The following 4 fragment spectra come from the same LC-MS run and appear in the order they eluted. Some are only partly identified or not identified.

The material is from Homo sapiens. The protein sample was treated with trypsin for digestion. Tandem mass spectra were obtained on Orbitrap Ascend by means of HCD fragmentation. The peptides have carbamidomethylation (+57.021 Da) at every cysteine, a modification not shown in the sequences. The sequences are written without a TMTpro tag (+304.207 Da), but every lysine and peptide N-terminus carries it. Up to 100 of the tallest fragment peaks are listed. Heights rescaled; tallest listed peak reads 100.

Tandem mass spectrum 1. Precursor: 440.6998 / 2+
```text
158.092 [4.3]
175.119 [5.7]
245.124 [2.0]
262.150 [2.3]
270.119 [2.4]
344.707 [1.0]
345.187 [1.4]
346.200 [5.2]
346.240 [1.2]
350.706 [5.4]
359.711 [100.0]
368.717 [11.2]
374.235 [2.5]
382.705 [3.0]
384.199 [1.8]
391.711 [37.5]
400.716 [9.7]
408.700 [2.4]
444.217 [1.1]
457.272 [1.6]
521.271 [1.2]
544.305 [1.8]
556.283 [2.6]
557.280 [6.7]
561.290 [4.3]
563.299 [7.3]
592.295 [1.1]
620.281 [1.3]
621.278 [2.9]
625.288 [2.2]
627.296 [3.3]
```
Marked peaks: no assignments
Rank 1: no reliable match

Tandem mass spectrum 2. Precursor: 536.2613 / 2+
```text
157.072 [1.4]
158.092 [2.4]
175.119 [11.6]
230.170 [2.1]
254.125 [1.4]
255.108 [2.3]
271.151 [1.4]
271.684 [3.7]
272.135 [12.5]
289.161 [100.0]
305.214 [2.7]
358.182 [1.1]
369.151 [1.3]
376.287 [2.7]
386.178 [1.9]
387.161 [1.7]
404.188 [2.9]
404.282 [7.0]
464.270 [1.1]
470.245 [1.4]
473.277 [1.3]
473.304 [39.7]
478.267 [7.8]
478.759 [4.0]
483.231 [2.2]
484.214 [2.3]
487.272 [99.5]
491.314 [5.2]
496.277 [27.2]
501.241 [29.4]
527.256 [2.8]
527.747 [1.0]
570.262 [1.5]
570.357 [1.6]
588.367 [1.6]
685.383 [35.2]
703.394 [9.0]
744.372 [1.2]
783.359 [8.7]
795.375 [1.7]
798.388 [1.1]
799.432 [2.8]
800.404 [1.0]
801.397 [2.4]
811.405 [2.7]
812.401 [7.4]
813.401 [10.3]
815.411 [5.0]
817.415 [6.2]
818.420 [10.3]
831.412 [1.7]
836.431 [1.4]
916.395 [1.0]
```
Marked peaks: no assignments
Rank 1: unassigned

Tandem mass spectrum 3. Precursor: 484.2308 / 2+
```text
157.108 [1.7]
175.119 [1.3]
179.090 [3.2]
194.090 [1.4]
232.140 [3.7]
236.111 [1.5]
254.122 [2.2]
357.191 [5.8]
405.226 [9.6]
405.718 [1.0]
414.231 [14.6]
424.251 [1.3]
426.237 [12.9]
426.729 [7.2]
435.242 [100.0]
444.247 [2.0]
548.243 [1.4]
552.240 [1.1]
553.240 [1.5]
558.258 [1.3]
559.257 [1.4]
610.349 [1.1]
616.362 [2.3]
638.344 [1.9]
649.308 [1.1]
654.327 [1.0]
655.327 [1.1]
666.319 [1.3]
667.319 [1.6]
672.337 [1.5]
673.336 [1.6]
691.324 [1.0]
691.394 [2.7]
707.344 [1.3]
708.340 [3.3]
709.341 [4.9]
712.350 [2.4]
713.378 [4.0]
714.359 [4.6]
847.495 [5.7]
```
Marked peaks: no assignments
Rank 1: unidentified

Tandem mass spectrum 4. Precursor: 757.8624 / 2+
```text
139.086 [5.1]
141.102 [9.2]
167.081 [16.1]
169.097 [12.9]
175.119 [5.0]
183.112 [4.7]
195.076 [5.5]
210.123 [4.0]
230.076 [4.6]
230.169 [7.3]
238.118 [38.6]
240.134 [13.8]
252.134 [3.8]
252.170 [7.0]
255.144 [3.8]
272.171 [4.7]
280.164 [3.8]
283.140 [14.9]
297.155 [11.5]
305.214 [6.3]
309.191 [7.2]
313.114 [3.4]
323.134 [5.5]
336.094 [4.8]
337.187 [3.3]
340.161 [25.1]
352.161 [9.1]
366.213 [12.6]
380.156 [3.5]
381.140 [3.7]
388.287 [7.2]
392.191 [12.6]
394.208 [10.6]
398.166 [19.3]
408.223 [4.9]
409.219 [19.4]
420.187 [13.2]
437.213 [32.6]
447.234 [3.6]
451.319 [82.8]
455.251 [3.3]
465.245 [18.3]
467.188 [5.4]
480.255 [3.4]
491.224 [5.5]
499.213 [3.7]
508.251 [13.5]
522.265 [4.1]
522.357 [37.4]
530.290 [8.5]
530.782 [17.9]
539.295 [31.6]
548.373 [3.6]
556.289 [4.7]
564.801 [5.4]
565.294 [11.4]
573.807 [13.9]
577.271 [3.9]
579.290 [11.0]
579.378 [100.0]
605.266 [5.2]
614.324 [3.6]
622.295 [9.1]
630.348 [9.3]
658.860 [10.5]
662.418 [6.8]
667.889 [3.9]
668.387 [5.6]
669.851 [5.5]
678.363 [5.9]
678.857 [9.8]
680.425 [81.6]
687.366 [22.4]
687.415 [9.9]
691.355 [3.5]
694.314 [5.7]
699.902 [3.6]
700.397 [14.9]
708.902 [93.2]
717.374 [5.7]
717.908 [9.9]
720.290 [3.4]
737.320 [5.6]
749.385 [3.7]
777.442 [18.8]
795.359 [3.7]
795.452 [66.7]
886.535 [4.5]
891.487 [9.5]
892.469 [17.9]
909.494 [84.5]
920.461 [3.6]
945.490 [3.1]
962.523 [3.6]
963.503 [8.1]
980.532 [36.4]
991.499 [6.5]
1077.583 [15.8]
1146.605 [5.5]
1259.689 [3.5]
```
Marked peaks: no assignments
Rank 1: unknown